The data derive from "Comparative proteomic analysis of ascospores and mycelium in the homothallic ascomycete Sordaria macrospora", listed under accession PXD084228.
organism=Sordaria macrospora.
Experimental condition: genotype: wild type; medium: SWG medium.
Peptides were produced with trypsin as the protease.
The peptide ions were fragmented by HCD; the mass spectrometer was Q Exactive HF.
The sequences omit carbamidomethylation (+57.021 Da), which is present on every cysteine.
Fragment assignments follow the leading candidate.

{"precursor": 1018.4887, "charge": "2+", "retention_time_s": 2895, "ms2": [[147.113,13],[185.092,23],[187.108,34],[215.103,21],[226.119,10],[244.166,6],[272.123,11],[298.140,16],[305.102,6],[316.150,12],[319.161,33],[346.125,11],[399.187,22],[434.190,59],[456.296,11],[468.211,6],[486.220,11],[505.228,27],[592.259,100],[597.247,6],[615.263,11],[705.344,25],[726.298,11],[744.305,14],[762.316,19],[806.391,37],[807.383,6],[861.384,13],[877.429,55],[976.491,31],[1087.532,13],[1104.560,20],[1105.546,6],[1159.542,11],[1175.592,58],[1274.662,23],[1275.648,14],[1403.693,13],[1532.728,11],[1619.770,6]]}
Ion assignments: y1 +K (147.113), y3 +GD (319.161), y4 +N[Deamidated] (434.190), y5 +A (505.228), y6 +S (592.259), y7 +I (705.344), y8 +T (806.391), y9 +A (877.429), y10 +V (976.491), y11 +Q (1104.560), y12 +A (1175.592), y13 +V (1274.662), y14 +E (1403.693), y15 +E (1532.728), y16 +S (1619.770), b2 +DV (215.103), b3 +T (316.150), b7 (762.316), b8 +V (861.384), b11 +AQV (1159.542), y11-NH3 (1087.532), b3-H2O (298.140), b4-H2O (399.187), b5-H2O (486.220), b6-H2O (615.263), b7-H2O (744.305), a2 (187.108), internal SEE (346.125)
Suggested sequence: DVTTSEEVAQVATISAN[Deamidated]GDK
Conf.: confident
Mods: deamidation on N17
Elemental formula: C83H138N22O37
Theoretical neutral mass: 2034.9593 Da
Precursor error: +1.7 ppm
Matched intensity: 86%
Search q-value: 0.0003
Neutral mass: 2034.963 Da
Stretches of unproven order: D1-V2, G18-D19